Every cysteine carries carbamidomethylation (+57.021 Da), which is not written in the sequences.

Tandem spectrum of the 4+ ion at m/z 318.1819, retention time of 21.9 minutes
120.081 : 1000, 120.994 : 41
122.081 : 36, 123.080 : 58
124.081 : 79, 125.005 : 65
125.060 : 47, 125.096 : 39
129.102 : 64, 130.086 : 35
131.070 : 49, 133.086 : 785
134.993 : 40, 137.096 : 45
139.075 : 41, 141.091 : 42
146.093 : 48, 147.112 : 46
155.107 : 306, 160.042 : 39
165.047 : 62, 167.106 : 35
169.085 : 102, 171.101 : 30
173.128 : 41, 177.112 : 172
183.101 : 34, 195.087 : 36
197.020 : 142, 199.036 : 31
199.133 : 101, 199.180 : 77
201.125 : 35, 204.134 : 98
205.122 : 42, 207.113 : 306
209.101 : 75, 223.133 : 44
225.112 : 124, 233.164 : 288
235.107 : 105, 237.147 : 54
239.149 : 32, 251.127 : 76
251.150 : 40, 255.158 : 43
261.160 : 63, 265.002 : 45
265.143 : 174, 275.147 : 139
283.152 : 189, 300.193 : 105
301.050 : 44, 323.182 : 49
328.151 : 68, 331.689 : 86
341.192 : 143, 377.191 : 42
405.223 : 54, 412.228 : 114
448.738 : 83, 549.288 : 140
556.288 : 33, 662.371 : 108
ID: FILSFLHAHGK
Posterior probability: 99%
Other contenders: none close
Elemental formula: C62H92N16O13; Monoisotopic mass: 1268.7030 Da; Mass error: -3.5 ppm; Intensity explained: 37%; Bond coverage: 9 of 10; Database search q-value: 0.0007; Taxon: Mus musculus; Measured neutral mass: 1268.698 Da; Stretches of unproven order: F1-I2
Interpreted peaks: immonium F 120.081; y1-H2O 129.102; y1-NH3 130.086; y1 147.112; y3(2+) 171.101; y2 204.134; a2 233.164; b2 261.160; y5(2+) 275.147; y3-H2O 323.182; y6(2+) 331.689; y3 341.192; y7(2+) 405.223; y4 412.228; y8(2+) 448.738; y5 549.288; y6 662.371

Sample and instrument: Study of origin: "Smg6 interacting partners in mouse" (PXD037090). The sample analysed here came from Mus musculus. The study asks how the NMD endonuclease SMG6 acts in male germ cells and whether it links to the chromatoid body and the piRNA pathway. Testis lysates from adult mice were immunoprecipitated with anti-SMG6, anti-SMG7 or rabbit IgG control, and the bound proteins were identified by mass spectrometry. Peptides were generated by digestion with trypsin. Which instrument and fragmentation? LTQ Orbitrap Elite and HCD.